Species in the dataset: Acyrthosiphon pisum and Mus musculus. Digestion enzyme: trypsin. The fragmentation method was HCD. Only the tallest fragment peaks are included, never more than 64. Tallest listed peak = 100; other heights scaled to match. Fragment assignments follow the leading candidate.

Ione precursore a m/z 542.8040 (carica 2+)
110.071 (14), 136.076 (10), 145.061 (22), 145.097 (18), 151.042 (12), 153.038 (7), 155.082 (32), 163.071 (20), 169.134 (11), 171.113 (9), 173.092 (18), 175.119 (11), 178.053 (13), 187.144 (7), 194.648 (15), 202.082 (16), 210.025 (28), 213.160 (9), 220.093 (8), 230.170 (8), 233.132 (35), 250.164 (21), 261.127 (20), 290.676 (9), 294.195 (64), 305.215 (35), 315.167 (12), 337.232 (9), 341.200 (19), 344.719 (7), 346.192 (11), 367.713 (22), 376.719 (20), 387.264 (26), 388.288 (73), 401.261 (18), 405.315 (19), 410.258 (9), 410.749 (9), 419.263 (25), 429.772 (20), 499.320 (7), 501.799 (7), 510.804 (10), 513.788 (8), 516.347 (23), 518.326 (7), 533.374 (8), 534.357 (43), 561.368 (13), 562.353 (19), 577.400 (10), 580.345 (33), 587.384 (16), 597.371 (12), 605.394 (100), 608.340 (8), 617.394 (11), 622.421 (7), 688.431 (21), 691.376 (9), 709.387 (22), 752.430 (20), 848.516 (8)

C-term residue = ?
Glycine, G.

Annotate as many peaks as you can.
y2-H2O at 145.061; a2 at 145.097; b2-H2O at 155.082; y2 at 163.071; b2 at 173.092; y3-H2O at 202.082; y3 at 220.093; whole tag at 305.215; y4-H2O at 315.167; b4-H2O++ at 367.713; b4++ at 376.719; parent-CH4SO++ at 510.804; a3 at 577.400; b3-H2O at 587.384; b3 at 605.394; b4-CH4SO at 688.431; b4 at 752.430; y6-CH4SO at 848.516

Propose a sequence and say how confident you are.
#1 ATK[TMTpro]M[Oxidation]LGSG (firm)

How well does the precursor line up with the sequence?
By calculation the m/z is 542.8032, which means an error of +1.4 ppm.